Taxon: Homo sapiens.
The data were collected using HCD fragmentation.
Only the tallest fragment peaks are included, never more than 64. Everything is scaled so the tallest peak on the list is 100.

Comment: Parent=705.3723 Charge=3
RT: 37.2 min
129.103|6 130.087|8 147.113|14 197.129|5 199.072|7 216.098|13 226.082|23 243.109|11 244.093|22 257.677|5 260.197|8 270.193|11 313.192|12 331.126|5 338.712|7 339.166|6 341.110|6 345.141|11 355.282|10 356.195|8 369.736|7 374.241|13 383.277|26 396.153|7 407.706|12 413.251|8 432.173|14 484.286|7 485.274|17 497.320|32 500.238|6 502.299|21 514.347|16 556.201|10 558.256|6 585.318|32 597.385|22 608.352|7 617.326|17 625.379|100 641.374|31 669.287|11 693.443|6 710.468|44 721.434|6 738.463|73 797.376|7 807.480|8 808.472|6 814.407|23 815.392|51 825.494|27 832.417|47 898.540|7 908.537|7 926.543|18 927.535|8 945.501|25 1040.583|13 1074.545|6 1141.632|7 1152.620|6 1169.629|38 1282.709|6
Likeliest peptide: RIINQISTNEIQSDQNLK
Assignment confidence: 90%
Formula: C88H152N28O32 | Theoretical neutral mass: 2113.1127 Da | Precursor mass error: -8.4 ppm | Matched intensity: 85% | Bond coverage: 15 of 17 | Protein's organism: Homo sapiens | Observed mass: 2113.095 Da | Residues whose order the peaks leave open: R1-I2, Q12-S13
Peak annotations:
b(5) 625.379
b(6) 738.463
y(7)-NH3 815.392
y(7) 832.417
a(6) 710.468
b(10) 1169.629
b(4) 497.320
b(10)²⁺ 585.318
b(7) 825.494
b(3) 383.277
y(8) 945.501
int(NE-H2O) 226.082
y(7)-H2O 814.407
a(5) 597.385
int(NE) 244.093
y(4) 502.299
b(8) 926.543
y(4)-NH3 485.274
y(5) 617.326
int(STNE) 432.173
y(1) 147.113
b(9) 1040.583
y(3) 374.241
int(TN) 216.098
b(5)²⁺ 313.192
y(7)-H2O²⁺ 407.706
int(NQ) 243.109
int(TNE) 345.141
b(2) 270.193
a(3) 355.282
y(2) 260.197
b(7)-H2O 807.480
y(1)-NH3 130.087
int(INQ) 356.195
b(7)²⁺ 413.251
a(10) 1141.632
b(5)-NH3 608.352
b(8)-H2O 908.537
b(6)²⁺ 369.736
y(4)-H2O 484.286
b(11) 1282.709
b(7)-NH3 808.472
y(9) 1074.545
y(1)-H2O 129.103
b(6)-NH3 721.434
int(QSD) 331.126